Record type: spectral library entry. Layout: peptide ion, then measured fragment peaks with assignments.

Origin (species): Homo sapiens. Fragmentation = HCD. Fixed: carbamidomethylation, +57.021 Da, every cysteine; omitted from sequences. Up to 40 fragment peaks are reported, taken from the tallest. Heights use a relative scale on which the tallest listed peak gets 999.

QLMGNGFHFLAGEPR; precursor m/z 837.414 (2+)
110.072 66 H immonium
120.081 44 F immonium
175.119 102 y1
196.145 100
197.129 144
214.155 257 a2
224.139 94 b2-H2O
242.150 158 b2
255.145 129 y2-NH3
272.172 999 y2
285.134 48 internal FH
356.163 70 b3-NH3
373.190 67 b3
458.236 230 y4
463.746 58 y8++
529.274 292 y5
584.250 184 b6-NH3
642.358 304 y6
651.322 100 y12++
716.842 197 y13++
773.386 63 y14++
789.425 396 y7
819.897 110
820.393 165
828.408 390 precursor-H2O++
828.905 749 precursor-NH3++
840.380 55
868.377 143 b8-NH3
926.484 435 y8
1015.449 109 b9-NH3
1032.482 49
1073.552 107 y9
1128.534 92 b10-NH3
1130.574 218 y10
1199.568 64 b11-NH3
1244.611 86 y11
1301.637 291 y12
1384.661 54
1385.629 133 b13-NH3
1432.680 286 y13
Chance of being right: 0.99

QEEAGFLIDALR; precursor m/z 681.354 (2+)
120.081 422 F immonium
129.102 88
136.076 98
175.120 457 y1
183.077 95
195.077 189
212.104 495
213.087 203
221.085 104
225.043 208
239.096 224
240.098 380 b2-H2O
241.082 547 b2-NH3
258.109 258 b2
277.118 111
294.952 194
299.062 88
352.114 186
359.241 881 y3
369.141 334 b3-H2O
370.126 427 b3-NH3
377.144 91
387.156 103
435.272 262
440.180 107 b4-H2O
441.162 255 b4-NH3
474.269 593 y4
485.310 88
498.182 451 b5-NH3
587.351 627 y5
645.262 87
672.353 612 precursor-H2O++
700.436 934 y6
716.430 102
847.502 341 y7
904.527 999 y8
975.570 456 y9
985.465 84 b9-H2O
1104.607 562 y10
1162.654 164
Chance of being right: 0.99

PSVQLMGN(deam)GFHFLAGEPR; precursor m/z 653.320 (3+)
110.072 269 H immonium
120.081 121 F immonium
136.076 130
157.097 176 a2
159.113 90
167.082 255 b2-H2O
175.119 125 y1
185.092 293 b2
214.155 72 internal QL-CO
228.135 131 internal VQ
229.118 72
242.150 80 internal QL
255.145 160 y2-NH3
261.160 176 internal FL
266.150 194 b3-H2O
272.172 999 y2
284.160 112 b3
285.135 86 internal FH
315.166 115 internal SVQ
412.219 187 b4
458.235 203 y4
463.746 121 y8++
514.204 79
525.303 91 b5
529.274 350 y5
537.320 96
565.791 118 y10++
585.277 89 b11++
623.304 100 y11++
642.358 456 y6
717.336 230 y13++
773.878 141 y14++
789.425 484 y7
829.397 156 y15-NH3++
926.485 152 y8
1032.461 69
1130.573 117 y10
1245.599 80 y11
1302.622 221 y12
1433.662 104 y13
Chance of being right: 0.90

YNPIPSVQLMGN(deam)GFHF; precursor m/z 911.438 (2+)
110.072 63 H immonium
136.076 267 Y immonium
183.149 535 internal PI-CO
185.092 51 internal PS
211.144 117 internal PI
233.092 113
250.119 46 a2
261.087 91 b2-NH3
266.150 58
278.114 999 b2
303.145 134 y2
308.160 40
325.187 86 internal NPI
346.176 131
347.173 63 a3
358.141 44 b3-NH3
375.167 283 b3
412.219 95 internal PSVQ
443.229 40
460.256 171 a4
471.223 45 b4-NH3
488.251 64 b4
507.234 121 y4
525.305 89 internal PSVQL
622.263 93 y5
656.343 39 internal PSVQLM
667.814 179 y12++
679.283 230 y6
810.324 159 y7
828.391 74
923.407 112 y8
1034.445 80 y9-NH3
1051.467 43 y9
1150.541 49 y10
1169.539 92
1237.570 51 y11
1316.613 85 y12-H2O
1317.613 88 y12-H2O 13C
1334.621 774 y12
1544.758 47 y14
Chance of being right: 0.99